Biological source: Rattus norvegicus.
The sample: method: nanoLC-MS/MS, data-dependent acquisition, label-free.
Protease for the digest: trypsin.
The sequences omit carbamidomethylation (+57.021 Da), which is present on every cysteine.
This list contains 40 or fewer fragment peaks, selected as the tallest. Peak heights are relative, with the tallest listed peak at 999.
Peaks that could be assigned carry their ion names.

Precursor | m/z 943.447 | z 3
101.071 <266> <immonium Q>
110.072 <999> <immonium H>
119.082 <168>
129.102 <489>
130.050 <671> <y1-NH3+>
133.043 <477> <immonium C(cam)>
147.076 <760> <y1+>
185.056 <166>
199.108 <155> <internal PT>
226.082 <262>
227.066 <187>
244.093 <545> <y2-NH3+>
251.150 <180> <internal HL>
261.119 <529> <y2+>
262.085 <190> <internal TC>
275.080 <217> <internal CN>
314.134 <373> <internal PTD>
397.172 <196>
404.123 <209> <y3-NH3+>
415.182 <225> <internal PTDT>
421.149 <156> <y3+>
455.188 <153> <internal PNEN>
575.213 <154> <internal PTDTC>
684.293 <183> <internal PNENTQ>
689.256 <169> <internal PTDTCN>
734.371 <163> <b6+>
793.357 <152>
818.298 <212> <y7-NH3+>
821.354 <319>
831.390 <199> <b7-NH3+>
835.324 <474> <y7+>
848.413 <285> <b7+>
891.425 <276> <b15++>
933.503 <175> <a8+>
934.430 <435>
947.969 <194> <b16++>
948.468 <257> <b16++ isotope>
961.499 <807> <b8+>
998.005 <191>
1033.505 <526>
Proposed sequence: KLAEEYNIPNENTQHLVPTDTCNQ, 0.90
PTMs: only the fixed ones
Monoisotopic mass: 2827.3083 Da
Matched intensity: 76%
Cleavages seen: 9 of 23
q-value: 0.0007
Neutral mass: 2827.319 Da